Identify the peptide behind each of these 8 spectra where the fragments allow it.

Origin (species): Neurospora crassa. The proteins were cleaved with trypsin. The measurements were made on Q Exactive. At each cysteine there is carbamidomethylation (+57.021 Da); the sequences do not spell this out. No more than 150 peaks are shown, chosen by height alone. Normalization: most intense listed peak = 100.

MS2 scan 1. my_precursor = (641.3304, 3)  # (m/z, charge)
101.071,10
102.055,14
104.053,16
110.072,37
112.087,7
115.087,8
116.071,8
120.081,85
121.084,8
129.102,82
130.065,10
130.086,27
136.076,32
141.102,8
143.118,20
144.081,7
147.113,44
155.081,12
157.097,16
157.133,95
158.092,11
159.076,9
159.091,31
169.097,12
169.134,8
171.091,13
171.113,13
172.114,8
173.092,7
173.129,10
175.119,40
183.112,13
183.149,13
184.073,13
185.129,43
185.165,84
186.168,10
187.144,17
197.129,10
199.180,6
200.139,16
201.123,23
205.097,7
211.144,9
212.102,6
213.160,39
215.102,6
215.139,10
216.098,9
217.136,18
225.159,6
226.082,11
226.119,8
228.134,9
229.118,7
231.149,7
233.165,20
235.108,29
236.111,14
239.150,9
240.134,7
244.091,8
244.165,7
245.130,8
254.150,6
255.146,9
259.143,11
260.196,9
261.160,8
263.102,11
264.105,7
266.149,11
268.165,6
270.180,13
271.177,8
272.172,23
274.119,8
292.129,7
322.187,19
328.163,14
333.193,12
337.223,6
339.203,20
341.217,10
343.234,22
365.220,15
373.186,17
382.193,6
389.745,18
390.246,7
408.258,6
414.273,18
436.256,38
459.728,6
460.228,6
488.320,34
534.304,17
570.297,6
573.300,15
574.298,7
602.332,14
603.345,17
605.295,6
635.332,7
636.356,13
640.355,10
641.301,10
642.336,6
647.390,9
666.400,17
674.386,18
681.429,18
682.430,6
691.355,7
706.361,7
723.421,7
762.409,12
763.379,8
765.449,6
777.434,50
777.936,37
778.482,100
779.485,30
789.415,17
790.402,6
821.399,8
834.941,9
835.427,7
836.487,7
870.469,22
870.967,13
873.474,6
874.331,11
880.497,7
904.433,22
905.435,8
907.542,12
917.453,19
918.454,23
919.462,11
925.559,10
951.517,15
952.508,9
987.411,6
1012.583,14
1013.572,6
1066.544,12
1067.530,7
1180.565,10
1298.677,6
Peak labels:
147.113,y1 +K
333.193,y2 +W
636.356,y4 +RF
951.517,y7 +SLD
1066.544,y8 +D
1180.565,y9 +N
213.160,b2 +LV
129.102,y1-H2O
130.086,y1-NH3
185.165,a2
635.332,precursor-NH3 3+
102.055,imm(E)
112.087,imm(R-NH3)
120.081,imm(F)
159.091,imm(W)
121.084,imm(F) isotope
186.168,a2 isotope
Putative peptide: LVIATNENDSLDRFWK isolated at M+1
ID confidence: more likely than not
Other contenders: LVIATN(+0.98)ENDSLDRFWK - less likely
Protein: Threonine synthase (NCU03425, Q1K5C3)

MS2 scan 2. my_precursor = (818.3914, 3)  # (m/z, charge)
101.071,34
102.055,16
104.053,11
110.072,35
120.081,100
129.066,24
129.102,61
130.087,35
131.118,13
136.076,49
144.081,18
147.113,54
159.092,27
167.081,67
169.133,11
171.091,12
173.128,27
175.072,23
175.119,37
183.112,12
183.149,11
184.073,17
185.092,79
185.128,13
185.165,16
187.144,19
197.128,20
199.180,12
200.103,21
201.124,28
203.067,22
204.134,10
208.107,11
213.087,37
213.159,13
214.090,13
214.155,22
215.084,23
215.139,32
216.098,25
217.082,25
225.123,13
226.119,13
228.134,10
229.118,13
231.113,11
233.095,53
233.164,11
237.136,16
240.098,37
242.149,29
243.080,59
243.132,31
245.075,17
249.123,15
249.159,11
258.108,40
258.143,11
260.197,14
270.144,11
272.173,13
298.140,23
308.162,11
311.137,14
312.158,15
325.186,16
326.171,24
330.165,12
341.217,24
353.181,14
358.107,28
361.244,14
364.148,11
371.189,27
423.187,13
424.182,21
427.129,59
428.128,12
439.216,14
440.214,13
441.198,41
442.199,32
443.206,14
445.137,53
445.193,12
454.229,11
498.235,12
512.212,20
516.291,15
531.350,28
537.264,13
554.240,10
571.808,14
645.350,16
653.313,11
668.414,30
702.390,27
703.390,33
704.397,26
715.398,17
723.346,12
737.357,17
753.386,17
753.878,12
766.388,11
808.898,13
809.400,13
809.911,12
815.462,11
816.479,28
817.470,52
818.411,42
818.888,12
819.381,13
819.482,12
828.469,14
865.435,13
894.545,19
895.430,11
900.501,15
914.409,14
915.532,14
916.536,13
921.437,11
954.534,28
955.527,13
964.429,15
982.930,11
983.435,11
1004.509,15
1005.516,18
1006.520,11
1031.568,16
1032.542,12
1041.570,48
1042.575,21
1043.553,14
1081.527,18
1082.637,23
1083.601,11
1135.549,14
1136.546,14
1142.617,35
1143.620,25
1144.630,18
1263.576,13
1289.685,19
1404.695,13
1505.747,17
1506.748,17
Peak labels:
147.113,y1 +K
260.197,y2 +L
361.244,y3 +T
531.350,y5 +GL
668.414,y6 +H
954.534,y9 +GTQ
1041.570,y10 +S
1142.617,y11 +T
571.808,y11 2+
1289.685,y12 +F
645.350,y12 2+
1404.695,y13 +D
1505.747,y14 +T
753.386,y14 2+
129.102,y1-H2O
130.087,y1-NH3
865.435,y16-NH3 2+
243.080,b2-H2O
358.107,b3-H2O
445.137,b4-H2O
102.055,a1
233.095,a2
312.158,int. SLE-H2O
330.165,int. SLE
364.148,int. TDF
445.193,int. DSLE
101.071,imm(Q)
104.053,imm(M)
110.072,imm(H)
120.081,imm(F)
1042.575,y10 isotope
1143.620,y11 isotope
1144.630,y11 2nd isotope
1506.748,y14 isotope
Putative peptide: EMDSLEQITDFTSGTQHGLTLK isolated at M+2
ID confidence: about even
Other contenders: EMDSLEQ(+0.98)ITDFTSGTQHGLTLK isolated at M+1 - about even
Protein: Small ribosomal subunit protein bS1m (mrp51, A7UWX2)

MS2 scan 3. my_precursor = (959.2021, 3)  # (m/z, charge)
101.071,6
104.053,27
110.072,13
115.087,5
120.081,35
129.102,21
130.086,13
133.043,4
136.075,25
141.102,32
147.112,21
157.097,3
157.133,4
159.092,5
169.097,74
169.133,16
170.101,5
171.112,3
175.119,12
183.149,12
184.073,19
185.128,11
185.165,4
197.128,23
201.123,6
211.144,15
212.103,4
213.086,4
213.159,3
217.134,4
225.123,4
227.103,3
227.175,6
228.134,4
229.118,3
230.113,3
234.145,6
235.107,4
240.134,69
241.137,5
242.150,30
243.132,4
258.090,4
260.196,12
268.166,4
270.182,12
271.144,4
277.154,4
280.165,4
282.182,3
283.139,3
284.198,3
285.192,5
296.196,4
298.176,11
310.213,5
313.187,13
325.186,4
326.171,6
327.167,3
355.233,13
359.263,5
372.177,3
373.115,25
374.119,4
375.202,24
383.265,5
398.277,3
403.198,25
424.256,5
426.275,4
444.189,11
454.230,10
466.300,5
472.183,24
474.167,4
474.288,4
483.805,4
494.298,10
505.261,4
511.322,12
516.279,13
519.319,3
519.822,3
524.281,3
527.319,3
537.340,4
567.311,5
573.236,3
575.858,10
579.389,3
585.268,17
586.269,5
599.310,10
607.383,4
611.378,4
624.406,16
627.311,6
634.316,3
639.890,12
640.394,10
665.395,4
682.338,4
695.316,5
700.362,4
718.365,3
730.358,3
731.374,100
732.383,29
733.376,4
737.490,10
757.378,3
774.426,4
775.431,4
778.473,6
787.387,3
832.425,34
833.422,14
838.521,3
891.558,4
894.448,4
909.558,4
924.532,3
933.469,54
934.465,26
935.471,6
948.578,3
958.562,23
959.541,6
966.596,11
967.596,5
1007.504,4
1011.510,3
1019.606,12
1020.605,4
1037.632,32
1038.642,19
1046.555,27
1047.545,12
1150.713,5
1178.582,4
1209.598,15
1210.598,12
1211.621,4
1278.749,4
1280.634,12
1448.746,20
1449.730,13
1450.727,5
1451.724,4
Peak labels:
147.112,y1 +K
260.196,y2 +I
359.263,y3 +V
474.288,y4 +D
634.316,y5 +C
731.374,y6 +P
832.425,y7 +T
933.469,y8 +T
1046.555,y9 +L
1209.598,y10 +Y
1280.634,y11 +A
1448.746,y13 +PA
171.112,b2 +LG
270.182,b3 +V
383.265,b4 +L
511.322,b5 +Q
624.406,b6 +L
737.490,b7 +L
966.596,b10 +TAG
1037.632,b11 +A
1150.713,b12 +I
129.102,y1-H2O
130.086,y1-NH3
494.298,b5-NH3
607.383,b6-NH3
891.558,b9-H2O
948.578,b10-H2O
1019.606,b11-H2O
212.103,int. TAG-H2O
230.113,int. TAG
240.134,int. PAA
242.150,int. GAI
313.187,int. AGAI
355.233,int. LQL
373.115,int. PCD
403.198,int. PAAY
472.183,int. PCDV
474.167,int. TPCD
516.279,int. PAAYL
585.268,int. PCDVI
101.071,imm(Q)
104.053,imm(M)
133.043,imm(C(cam))
136.075,imm(Y)
241.137,int. PAA isotope
374.119,int. PCD isotope
586.269,int. PCDVI isotope
732.383,y6 isotope
833.422,y7 isotope
934.465,y8 isotope
935.471,y8 2nd isotope
967.596,b10 isotope
1020.605,b11-H2O isotope
1038.642,b11 isotope
1210.598,y10 isotope
Putative peptide: LGVLQLLTAGAIAGM(+15.99)PAAYLTTPCDVIK isolated at M+2
ID confidence: highly likely
Other contenders: n/a
Modified residues: oxidation on M15 | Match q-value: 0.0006 | Protein: Mitochondrial aspartate-glutamate transporter AGC1 (NCU01241, Q1K816)

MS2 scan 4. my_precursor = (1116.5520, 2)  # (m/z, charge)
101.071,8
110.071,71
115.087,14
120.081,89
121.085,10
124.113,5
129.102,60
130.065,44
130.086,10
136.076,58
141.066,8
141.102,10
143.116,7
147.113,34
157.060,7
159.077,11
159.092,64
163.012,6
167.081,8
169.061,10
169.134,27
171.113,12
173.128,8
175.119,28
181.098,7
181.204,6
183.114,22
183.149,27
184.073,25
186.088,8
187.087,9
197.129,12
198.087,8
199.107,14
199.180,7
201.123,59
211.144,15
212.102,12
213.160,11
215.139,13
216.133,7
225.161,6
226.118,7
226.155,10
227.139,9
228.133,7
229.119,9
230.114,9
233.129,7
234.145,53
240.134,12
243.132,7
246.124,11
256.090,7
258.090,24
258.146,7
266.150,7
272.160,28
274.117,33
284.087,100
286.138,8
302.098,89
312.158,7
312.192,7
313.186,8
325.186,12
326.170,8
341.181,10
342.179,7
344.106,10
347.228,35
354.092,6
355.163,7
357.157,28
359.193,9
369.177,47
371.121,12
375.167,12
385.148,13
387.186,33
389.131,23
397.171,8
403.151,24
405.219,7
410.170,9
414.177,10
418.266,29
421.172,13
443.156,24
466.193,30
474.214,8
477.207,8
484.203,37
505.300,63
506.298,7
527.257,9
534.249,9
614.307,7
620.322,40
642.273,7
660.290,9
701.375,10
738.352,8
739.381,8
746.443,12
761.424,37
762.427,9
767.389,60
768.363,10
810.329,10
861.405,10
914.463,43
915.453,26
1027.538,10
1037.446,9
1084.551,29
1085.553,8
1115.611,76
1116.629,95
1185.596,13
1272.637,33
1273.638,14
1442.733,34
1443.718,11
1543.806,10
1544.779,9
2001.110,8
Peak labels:
147.113,y1 +K
234.145,y2 +S
347.228,y3 +L
418.266,y4 +A
505.300,y5 +S
620.322,y6 +D
767.389,y7 +F
914.463,y8 +F
1027.538,y9 +L
1084.551,y10 +G
1185.596,y11 +T
1272.637,y12 +S
1442.733,y14 +GL
1543.806,y15 +T
302.098,b3 +EGD
129.102,y1-H2O
130.086,y1-NH3
216.133,y2-H2O
169.061,b2-H2O
284.087,b3-H2O
397.171,b4-H2O
484.203,b5-H2O
159.077,a2
143.116,int. GL-CO
171.113,int. GL
173.128,int. IS-CO
183.114,int. IS-H2O
201.123,int. IS
229.119,int. DI
240.134,int. GLS-H2O
246.124,int. SW-CO
258.146,int. GLS
272.160,int. TGL
274.117,int. SW
286.138,int. GDI
357.157,int. SWT-H2O
359.193,int. TGLS
375.167,int. SWT
387.186,int. DSAL
410.170,int. FFD
421.172,int. FDSA
120.081,imm(F)
159.092,imm(W)
121.085,imm(F) isotope
1085.553,y10 isotope
1273.638,y12 isotope
Putative peptide: EGDISWTGLSTGLFFDSALSK isolated at M+1
ID confidence: almost certain
Other contenders: n/a
Modified residues: none | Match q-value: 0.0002 | Protein: NmrA-like domain-containing protein (NCU06945, Q7S0H1)

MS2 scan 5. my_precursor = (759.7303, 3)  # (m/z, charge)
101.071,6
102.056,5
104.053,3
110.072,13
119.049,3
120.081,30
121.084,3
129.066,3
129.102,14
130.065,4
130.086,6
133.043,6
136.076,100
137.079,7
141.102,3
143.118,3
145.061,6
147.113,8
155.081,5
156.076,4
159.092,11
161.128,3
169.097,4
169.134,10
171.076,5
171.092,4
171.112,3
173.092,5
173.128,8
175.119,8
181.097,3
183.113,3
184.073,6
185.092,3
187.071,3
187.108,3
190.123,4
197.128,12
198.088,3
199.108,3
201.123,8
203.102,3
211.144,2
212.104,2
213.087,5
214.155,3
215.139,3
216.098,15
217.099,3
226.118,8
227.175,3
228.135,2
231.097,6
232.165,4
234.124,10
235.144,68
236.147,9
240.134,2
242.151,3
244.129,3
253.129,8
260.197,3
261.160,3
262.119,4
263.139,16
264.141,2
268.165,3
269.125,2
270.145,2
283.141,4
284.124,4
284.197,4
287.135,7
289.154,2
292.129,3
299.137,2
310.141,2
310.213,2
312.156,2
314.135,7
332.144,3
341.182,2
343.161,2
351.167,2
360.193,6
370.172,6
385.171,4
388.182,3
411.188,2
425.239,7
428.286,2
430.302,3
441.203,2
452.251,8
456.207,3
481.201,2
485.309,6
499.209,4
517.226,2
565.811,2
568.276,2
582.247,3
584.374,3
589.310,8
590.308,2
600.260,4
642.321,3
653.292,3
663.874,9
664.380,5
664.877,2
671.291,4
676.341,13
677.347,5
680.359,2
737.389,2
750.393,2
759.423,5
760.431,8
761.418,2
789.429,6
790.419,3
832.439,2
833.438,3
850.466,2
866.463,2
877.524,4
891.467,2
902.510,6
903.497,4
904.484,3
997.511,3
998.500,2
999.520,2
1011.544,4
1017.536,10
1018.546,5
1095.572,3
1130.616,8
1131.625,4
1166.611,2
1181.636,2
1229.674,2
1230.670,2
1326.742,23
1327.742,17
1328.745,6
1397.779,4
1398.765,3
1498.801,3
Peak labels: none
Putative peptide: unassigned

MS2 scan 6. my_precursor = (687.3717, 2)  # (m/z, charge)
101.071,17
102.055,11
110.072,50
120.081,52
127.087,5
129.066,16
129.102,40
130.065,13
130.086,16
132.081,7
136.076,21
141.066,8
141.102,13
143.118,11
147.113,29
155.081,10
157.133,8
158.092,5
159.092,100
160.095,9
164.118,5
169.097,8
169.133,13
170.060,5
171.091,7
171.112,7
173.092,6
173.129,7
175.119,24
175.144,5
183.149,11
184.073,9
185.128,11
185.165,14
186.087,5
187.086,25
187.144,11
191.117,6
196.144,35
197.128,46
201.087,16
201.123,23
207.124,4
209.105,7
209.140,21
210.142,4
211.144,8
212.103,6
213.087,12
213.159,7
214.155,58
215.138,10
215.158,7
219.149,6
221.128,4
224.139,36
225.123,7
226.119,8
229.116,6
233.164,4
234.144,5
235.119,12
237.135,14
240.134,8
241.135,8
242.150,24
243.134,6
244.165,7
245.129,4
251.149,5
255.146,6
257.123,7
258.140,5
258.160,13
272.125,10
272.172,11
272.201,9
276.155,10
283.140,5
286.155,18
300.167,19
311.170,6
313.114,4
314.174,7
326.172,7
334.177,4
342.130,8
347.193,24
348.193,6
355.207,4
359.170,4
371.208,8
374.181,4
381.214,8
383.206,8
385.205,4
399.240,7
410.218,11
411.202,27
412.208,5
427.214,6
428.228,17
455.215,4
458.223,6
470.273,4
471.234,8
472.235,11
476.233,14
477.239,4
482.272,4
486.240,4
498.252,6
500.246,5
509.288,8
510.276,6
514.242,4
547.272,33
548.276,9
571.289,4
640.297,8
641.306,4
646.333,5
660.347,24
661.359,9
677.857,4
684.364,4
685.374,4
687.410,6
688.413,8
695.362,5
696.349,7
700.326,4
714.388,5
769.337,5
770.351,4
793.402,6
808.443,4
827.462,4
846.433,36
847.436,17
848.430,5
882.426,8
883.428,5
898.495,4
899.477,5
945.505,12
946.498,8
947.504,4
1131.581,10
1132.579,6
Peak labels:
147.113,y1 +K
276.155,y2 +E
347.193,y3 +A
476.233,y4 +E
547.272,y5 +A
660.347,y6 +L
846.433,y7 +W
945.505,y8 +V
1131.581,y9 +W
242.150,b2 +QL
428.228,b3 +W
129.102,y1-H2O
130.086,y1-NH3
458.223,y4-H2O
224.139,b2-H2O
225.123,b2-NH3
410.218,b3-H2O
411.202,b3-NH3
509.288,b4-H2O
510.276,b4-NH3
695.362,b5-H2O
696.349,b5-NH3
808.443,b6-H2O
101.071,a1
214.155,a2
677.857,precursor-H2O 2+
272.125,int. AEA
371.208,int. WLA
385.205,int. LAEA
399.240,int. LWV
470.273,int. VWLA
472.235,int. WVW
500.246,int. WLAE
102.055,imm(E)
159.092,imm(W)
160.095,imm(W) isotope
215.158,a2 isotope
348.193,y3 isotope
412.208,b3-NH3 isotope
477.239,y4 isotope
548.276,y5 isotope
847.436,y7 isotope
1132.579,y9 isotope
Putative peptide: QLWVWLAEAEK isolated at M+1
ID confidence: almost certain
Other contenders: n/a
Modified residues: none | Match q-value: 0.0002 | Protein: Adenylosuccinate lyase (ad-4, Q7SBI4)

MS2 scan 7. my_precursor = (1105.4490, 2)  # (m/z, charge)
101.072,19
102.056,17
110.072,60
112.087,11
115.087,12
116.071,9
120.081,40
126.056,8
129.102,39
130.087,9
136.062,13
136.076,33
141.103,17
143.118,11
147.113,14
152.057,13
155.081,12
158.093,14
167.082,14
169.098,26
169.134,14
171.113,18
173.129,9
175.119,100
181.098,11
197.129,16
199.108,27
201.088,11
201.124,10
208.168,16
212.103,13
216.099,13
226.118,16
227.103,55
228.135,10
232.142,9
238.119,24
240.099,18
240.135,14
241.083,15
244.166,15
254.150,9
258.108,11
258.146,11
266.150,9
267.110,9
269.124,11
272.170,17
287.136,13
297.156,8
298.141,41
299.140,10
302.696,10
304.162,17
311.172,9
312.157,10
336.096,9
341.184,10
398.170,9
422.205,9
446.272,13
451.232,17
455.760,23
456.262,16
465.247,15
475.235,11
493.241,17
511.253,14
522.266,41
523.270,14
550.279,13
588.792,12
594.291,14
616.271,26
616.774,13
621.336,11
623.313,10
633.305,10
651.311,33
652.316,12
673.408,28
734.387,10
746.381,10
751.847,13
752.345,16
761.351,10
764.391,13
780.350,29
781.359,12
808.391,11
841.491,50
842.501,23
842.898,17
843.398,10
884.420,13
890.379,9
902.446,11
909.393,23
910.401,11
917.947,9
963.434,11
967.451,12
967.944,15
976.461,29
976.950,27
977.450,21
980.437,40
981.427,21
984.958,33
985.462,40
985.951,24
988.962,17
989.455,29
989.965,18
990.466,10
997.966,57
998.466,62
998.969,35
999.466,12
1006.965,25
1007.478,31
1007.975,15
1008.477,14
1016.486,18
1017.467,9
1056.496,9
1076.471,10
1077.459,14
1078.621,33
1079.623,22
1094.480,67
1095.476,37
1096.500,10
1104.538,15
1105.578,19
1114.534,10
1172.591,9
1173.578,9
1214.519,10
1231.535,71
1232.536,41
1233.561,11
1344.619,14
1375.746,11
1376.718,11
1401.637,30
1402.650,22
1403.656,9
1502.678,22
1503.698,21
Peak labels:
175.119,y1 +R
304.162,y2 +E
451.232,y3 +F
522.266,y4 +A
651.311,y5 +E
780.350,y6 +E
909.393,y7 +E
980.437,y8 +A
1094.480,y9 +N
1231.535,y10 +H
616.271,y10 2+
1344.619,y11 +L
1401.637,y12 +G
1502.678,y13 +T
751.847,y13 2+
808.391,y14 2+ +L
158.093,y1-NH3
287.136,y2-NH3
633.305,y5-H2O
1076.471,y9-H2O
1077.459,y9-NH3
1214.519,y10-NH3
842.898,y15-H3PO4 2+
102.056,imm(E)
110.072,imm(H)
112.087,imm(R-NH3)
120.081,imm(F)
523.270,y4 isotope
616.774,y10 2+ isotope
652.316,y5 isotope
752.345,y13 2+ isotope
781.359,y6 isotope
843.398,y15-H3PO4 2+ isotope
910.401,y7 isotope
1095.476,y9 isotope
1232.536,y10 isotope
1402.650,y12 isotope
1403.656,y12 2nd isotope
Putative peptide: ASST(+79.97)S(+79.97)LTGLHNAEEEAFER isolated at M+1
ID confidence: less likely
Other contenders: AS(+79.97)STS(+79.97)LTGLHNAEEEAFER isolated at M+1 - less likely; ASS(+79.97)TS(+79.97)LTGLHNAEEEAFER isolated at M+1 - less likely
Protein: Uncharacterized protein (NCU01487, Q7RXU5)

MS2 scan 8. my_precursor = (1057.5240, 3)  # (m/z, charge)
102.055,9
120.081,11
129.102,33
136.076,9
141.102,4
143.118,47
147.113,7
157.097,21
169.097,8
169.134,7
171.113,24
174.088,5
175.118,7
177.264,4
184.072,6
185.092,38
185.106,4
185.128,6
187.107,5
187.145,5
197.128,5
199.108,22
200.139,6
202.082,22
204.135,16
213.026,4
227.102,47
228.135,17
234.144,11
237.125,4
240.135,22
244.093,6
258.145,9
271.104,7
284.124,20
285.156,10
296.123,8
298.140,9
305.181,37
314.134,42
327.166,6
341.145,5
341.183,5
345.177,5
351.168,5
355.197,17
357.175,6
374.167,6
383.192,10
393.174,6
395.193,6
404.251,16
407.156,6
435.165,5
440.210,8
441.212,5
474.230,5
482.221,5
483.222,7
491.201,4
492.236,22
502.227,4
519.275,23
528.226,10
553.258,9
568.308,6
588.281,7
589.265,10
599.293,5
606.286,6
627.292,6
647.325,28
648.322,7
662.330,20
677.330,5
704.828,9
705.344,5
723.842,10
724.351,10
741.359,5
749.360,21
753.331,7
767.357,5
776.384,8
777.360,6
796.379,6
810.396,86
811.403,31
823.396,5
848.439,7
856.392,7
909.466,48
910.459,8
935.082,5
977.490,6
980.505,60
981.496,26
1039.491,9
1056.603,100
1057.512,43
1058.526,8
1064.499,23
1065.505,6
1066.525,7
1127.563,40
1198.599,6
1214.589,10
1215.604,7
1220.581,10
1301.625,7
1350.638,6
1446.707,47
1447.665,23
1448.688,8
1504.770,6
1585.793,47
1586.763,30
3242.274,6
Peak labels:
147.113,y1 +K
234.144,y2 +S
492.236,y4 +EE
662.330,y6 +AV
749.360,y7 +S
848.439,y8 +V
977.490,y9 +E
1064.499,y10 +S
1220.581,y12 +GV
1446.707,y14 +PE
723.842,y14 2+
185.092,b2 +SP
314.134,b3 +E
482.221,b5 +PA
553.258,b6 +A
753.331,b8 +AE
647.325,b13 2+
704.828,b14 2+ +D
129.102,y1-H2O
345.177,y3-H2O
296.123,b3-H2O
393.174,b4-H2O
606.286,b7-H2O
796.379,b16-NH3 2+
157.097,a2
240.135,int. PAA
258.145,int. VSA
284.124,int. PEG
298.140,int. EPA
355.197,int. EKP
383.192,int. PEGV
395.193,int. PEPA
440.210,int. PAAAE
528.226,int. PVSED
568.308,int. PAAAEK
627.292,int. PVSEDV
102.055,imm(E)
441.212,int. PAAAE isotope
1065.505,y10 isotope
Putative peptide: SPEPAAAEKPVSEDVTLPEGVSEVSAVEESK isolated at M+3
ID confidence: almost certain
Other contenders: n/a
Modified residues: none | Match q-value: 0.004 | Protein: Uncharacterized protein (NCU01283, V5IMD1)